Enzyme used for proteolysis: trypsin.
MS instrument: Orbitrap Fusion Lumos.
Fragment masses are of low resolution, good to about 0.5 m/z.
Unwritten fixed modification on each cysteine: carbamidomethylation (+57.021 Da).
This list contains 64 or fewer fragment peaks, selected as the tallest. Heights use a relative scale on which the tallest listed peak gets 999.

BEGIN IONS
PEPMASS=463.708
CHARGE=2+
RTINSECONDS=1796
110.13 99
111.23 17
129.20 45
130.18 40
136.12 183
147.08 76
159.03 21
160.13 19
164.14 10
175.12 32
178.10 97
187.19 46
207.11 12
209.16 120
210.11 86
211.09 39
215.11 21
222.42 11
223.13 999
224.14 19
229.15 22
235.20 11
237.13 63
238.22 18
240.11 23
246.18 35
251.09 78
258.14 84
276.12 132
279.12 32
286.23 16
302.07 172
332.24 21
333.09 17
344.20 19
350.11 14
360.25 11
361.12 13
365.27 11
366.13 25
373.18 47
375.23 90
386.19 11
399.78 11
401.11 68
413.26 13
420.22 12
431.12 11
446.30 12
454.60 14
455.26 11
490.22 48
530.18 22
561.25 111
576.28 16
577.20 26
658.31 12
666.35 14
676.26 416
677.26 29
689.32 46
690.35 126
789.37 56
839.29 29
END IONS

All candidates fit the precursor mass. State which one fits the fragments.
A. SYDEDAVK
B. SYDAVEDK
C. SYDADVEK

Answer: C

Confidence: 99%
Matched peaks: [(147.08, "y1"), (276.12, "y2"), (375.23, "y3"), (490.22, "y4"), (561.25, "y5"), (676.26, "y6"), (839.29, "y7"), (251.09, "b2"), (366.13, "b3"), (258.14, "y2-H2O"), (223.13, "a2"), (136.12, "imm. Y"), (677.26, "y6 isotope")]